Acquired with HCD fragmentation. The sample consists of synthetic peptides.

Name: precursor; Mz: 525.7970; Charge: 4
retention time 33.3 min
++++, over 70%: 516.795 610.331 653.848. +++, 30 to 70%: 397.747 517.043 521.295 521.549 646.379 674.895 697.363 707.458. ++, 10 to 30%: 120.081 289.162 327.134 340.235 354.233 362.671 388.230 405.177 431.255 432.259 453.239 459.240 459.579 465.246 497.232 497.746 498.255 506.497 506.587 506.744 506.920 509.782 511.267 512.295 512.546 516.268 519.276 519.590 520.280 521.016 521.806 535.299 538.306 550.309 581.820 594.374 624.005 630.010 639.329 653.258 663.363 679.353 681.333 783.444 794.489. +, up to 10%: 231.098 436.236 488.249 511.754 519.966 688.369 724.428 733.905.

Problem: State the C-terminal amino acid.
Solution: Arginine, i.e. R.

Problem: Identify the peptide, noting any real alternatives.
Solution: LVRPAGLSSGSGRVEVFVGGR
Estimated probability: 99%

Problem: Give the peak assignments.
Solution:
120.081,F immonium
289.162,y(3)
354.233,b(7)²⁺
388.230,y(4)
397.747,b(8)²⁺
432.259,b(9)-H2O²⁺
436.236,y(13)³⁺
465.246,y(14)³⁺
521.295,parent-H2O⁴⁺
521.549,parent-H2O⁴⁺ M+1
535.299,y(5)
538.306,y(10)²⁺
581.820,y(11)²⁺
594.374,b(6)
610.331,y(12)²⁺
630.010,y(19)³⁺
653.848,y(13)²⁺
697.363,y(14)²⁺
707.458,b(7)
733.905,b(15)²⁺
783.444,b(16)²⁺
794.489,b(8)

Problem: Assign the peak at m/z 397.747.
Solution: The peak at m/z 397.747 is assigned to b(8)²⁺, which represents the first 8 residues (LVRPAGLS), charge 2+.

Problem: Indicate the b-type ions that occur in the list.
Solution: b6, b7, b8, b15 and b16.

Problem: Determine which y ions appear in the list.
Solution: y3, y4, y5, y10, y11, y12, y13, y14 and y19.

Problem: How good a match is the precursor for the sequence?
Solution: m/z calculated: 525.7973. Resulting error: -0.5 ppm.